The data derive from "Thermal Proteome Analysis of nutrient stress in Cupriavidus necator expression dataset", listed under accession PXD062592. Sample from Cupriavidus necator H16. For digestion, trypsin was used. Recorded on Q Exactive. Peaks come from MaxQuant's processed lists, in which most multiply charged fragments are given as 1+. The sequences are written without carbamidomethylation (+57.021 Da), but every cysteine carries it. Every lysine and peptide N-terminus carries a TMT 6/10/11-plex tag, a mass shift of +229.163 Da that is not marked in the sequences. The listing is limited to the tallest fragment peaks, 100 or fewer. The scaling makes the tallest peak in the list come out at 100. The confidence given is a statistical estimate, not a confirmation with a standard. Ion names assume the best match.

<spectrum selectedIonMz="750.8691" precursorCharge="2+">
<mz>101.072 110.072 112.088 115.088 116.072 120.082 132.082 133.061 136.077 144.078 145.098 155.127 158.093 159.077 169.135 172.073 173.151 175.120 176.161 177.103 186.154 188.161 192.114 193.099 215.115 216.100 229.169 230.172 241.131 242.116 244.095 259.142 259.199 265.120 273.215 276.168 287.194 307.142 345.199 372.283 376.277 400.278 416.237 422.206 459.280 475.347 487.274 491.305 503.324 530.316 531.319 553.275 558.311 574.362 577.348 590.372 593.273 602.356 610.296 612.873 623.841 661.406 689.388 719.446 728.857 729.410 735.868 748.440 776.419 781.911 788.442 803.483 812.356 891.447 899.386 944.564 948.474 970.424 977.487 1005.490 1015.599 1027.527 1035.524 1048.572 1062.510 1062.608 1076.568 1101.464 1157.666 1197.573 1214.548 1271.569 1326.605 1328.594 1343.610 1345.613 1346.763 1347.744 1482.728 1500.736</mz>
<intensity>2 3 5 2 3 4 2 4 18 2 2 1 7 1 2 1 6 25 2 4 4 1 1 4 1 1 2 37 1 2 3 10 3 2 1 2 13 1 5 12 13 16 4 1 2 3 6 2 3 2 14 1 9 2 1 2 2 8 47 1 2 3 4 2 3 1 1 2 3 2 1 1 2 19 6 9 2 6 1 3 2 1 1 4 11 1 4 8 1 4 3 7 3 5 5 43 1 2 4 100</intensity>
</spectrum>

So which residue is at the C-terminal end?
Residue: arginine (R).

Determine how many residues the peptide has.
13 residues.

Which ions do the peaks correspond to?
y1 175.120; y2 276.168; y5 553.275; y6 610.296; y8 812.356; y9 899.386; y10 970.424; y11 1101.464; y12 1214.548; b1 287.194; b2 400.278; b3 531.319; b4 602.356; b5 689.388; b6 776.419; b7 891.447; b8 948.474; b9 1005.490; b10 1062.510; y1-NH3 158.093; y2-NH3 259.142; y3-NH3 422.206; y6-NH3 593.273; a1 259.199; a2 372.283; a3 503.324; a4 574.362; p 1500.736; int AS 159.077; int GGG 172.073; int YT 265.120; immonium R-NH3 112.088; immonium Y 136.077; tag ion 230.172

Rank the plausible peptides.
- GLMASSDGGGYTR: 99%